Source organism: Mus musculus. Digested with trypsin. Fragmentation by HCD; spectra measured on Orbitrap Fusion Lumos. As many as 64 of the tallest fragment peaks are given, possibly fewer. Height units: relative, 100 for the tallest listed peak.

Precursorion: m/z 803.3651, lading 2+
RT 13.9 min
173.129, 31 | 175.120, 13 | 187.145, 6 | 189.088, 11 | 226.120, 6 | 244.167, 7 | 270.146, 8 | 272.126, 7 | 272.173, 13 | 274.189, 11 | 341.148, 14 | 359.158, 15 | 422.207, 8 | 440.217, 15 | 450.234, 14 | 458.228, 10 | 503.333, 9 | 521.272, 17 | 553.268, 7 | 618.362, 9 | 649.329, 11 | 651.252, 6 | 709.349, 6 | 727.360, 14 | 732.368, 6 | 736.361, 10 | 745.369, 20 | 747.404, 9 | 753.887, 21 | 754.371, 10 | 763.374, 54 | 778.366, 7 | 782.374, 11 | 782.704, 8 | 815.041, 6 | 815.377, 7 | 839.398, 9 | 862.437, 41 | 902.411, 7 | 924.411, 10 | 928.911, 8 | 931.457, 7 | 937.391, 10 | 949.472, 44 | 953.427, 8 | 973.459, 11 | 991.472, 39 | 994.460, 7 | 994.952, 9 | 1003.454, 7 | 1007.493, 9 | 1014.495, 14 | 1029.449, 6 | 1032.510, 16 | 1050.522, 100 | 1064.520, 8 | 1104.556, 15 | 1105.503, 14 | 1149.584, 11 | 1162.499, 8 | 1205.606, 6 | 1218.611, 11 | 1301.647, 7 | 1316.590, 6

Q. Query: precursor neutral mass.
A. 1604.716 Da, i.e. (m/z − 1.00728) × 2.

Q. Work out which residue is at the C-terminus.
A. Residue: arginine (R).

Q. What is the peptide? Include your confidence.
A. TSTS[+79.9663]VTSVNQASTSR
Confidence in the match: 95%

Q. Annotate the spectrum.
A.
175.120 y1
189.088 b2
272.126 b3-H2O
359.158 b4-H3PO4
450.234 y4
458.228 b5-H3PO4
521.272 y5
649.329 y6
745.369 b8-H3PO4
754.371 parent-H3PO4++
763.374 y7
862.437 y8
931.457 y9-H2O
949.472 y9
1032.510 y10-H2O
1050.522 y10
1149.584 y11
1218.611 y12-H3PO4
1316.590 y12

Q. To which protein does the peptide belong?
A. Gamma-aminobutyric acid type B receptor subunit 2 (Gabbr2, Q80T41), residues 772 to 786.

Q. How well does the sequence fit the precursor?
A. Compared with the calculated m/z (803.3594), the error amounts to +7.1 ppm.